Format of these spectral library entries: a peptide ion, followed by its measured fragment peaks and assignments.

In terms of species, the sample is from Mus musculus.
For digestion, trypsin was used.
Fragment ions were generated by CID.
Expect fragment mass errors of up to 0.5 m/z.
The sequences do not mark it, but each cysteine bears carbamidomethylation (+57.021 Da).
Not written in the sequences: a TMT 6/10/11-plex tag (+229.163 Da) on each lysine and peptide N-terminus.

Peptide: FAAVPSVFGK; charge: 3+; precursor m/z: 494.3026
(237.19,472)
(286.70,31)
(290.88,225) "y3²⁺"
(340.23,111) "y4²⁺"
(358.53,32)
(360.82,89)
(367.26,122)
(376.20,179) "y1"
(377.18,40)
(390.80,62)
(392.80,32)
(400.18,75)
(415.01,76)
(423.00,35)
(423.84,70)
(429.08,43)
(432.18,314) "y6²⁺"
(433.11,900) "y2"
(434.20,216) "y2 isotope"
(437.24,53)
(442.17,485) "b7-H2O²⁺"
(442.78,562)
(448.88,444)
(451.51,947) "b7²⁺"
(458.00,64)
(459.21,35)
(462.92,39)
(468.71,97)
(473.22,432)
(474.31,65)
(476.78,33)
(485.53,358)
(488.47,999) "precursor-H2O³⁺"
(501.62,72)
(508.17,64)
(510.69,35)
(524.69,831) "b8²⁺"
(525.40,629)
(540.21,480)
(540.92,137)
(553.39,230) "b9²⁺"
(560.92,28)
(580.18,532) "y3"
(581.32,193) "y3 isotope"
(599.09,33)
(599.77,199)
(607.17,113)
(617.58,33)
(618.22,232) "b4"
(619.45,76)
(621.91,98)
(637.79,41)
(657.54,33)
(662.13,41)
(677.61,55)
(702.39,408)
(733.20,148)
(734.22,33)
(751.95,501)
(896.21,103)
(897.20,41)
(901.19,96) "b7"
(902.25,63) "b7 isotope"
(1064.68,67)
Probability: 0.99

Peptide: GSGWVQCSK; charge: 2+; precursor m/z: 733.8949
(230.16,161)
(287.09,95) "b1"
(369.18,69)
(374.13,135) "b2"
(376.26,165) "y1 or y4²⁺"
(431.09,90) "b3"
(436.11,105)
(437.08,54)
(441.71,88)
(463.20,260) "y2"
(567.20,78)
(568.23,143)
(573.54,59)
(585.13,176)
(586.09,137)
(589.21,239)
(602.51,55)
(611.57,229)
(617.20,498) "b4"
(618.18,67) "b4 isotope"
(623.11,372) "y3"
(635.26,326)
(655.02,119)
(676.96,63)
(679.11,63)
(681.35,54)
(688.12,255)
(689.46,111)
(698.42,592)
(700.72,215)
(701.50,342)
(702.23,72)
(702.95,69)
(703.74,78)
(709.63,126)
(710.97,94)
(716.15,684) "b5"
(717.31,140) "b5 isotope"
(718.42,148)
(721.65,57)
(724.97,999) "precursor-H2O²⁺"
(727.69,81)
(748.38,68)
(751.16,530) "y4"
(844.19,341) "b6"
(850.17,360) "y5"
(881.06,399)
(882.07,611)
(882.83,112)
(976.28,53) "a7"
(1004.33,191) "b7"
(1022.87,70)
(1036.52,157) "y6"
(1091.55,59) "b8"
(1093.35,176) "y7"
(1109.21,184)
(1180.22,120) "y8"
(1237.20,226)
(1238.04,138)
(1308.33,331)
(1309.35,498)
(1310.38,336)
(1311.34,452)
(1312.50,541)
Probability: 0.99

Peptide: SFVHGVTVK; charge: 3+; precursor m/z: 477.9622
(230.19,27)
(288.58,23)
(328.95,14)
(336.75,26)
(350.77,524) "b4²⁺"
(357.84,39)
(374.94,16)
(376.20,347) "y1"
(377.29,45) "y1 isotope"
(379.22,947) "b5²⁺"
(380.23,14)
(410.11,13)
(414.05,12)
(414.82,368)
(421.84,14)
(428.16,30)
(428.82,999) "b6²⁺"
(435.18,80) "y6²⁺"
(435.84,41)
(443.15,59)
(447.74,16)
(451.40,33)
(455.91,12)
(456.99,88)
(457.80,22)
(460.34,228)
(463.03,39)
(464.16,37)
(465.28,33)
(466.93,27)
(468.44,19)
(469.12,17)
(470.41,551)
(471.98,450) "precursor-H2O³⁺"
(473.08,30)
(475.21,167) "y2"
(492.90,13)
(500.12,15)
(505.75,33)
(506.88,22)
(514.83,29)
(519.83,213) "b8-H2O²⁺"
(528.87,69) "b8²⁺"
(535.14,20)
(537.23,16)
(551.62,22)
(563.23,402) "b3"
(564.31,79) "b3 isotope"
(575.21,32)
(576.22,744) "y3"
(577.24,121) "y3 isotope"
(581.47,14)
(601.83,11)
(609.55,32)
(616.51,12)
(637.19,17)
(638.07,23)
(639.56,14)
(675.23,128) "y4"
(676.42,20) "y4 isotope"
(700.31,80) "b4"
(701.25,28) "b4 isotope"
(732.33,292) "y5"
(733.41,67) "y5 isotope"
Probability: 0.99

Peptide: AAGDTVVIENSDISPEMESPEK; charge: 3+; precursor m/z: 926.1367
(376.28,31) "y1"
(486.99,19)
(574.12,43)
(588.48,175) "y8²⁺"
(602.28,170) "y3"
(603.25,52) "y3 isotope"
(631.70,98) "y9²⁺"
(632.41,85)
(643.72,29) "b11²⁺"
(661.06,31)
(677.34,29)
(689.33,173) "y4"
(690.36,37) "y4 isotope"
(701.47,78) "b12²⁺"
(744.27,58) "b6"
(757.85,80) "b13²⁺"
(758.62,84)
(789.49,18)
(792.47,27) "b14-H2O²⁺"
(801.67,218) "b14²⁺"
(818.41,43) "y5"
(836.46,23)
(843.32,62) "b7"
(844.29,19) "b7 isotope"
(880.66,21)
(881.48,53)
(882.40,20)
(885.86,41)
(889.41,21)
(891.35,999)
(897.29,60)
(898.25,22)
(899.94,25)
(904.84,21)
(905.91,24)
(908.68,56)
(911.78,21)
(914.69,72)
(949.25,24) "y6"
(956.42,72) "b8"
(957.51,32) "b8 isotope"
(979.99,22) "b17²⁺"
(989.98,48)
(1016.46,32)
(1017.67,19)
(1044.80,54)
(1079.47,27)
(1085.46,29) "b9"
(1088.35,88) "b19²⁺"
(1175.48,100) "y8"
(1176.47,75) "y8 isotope"
(1177.50,18)
(1245.41,20) "y9-NH3"
(1262.52,136) "y9"
(1263.57,54) "y9 isotope"
(1264.42,21)
(1401.55,21) "b12"
(1402.74,25)
(1514.68,92) "b13"
(1515.62,86) "b13 isotope"
(1516.40,19)
(1601.69,86) "b14"
(1602.67,48) "b14 isotope"
(1603.57,19)
Probability: 0.99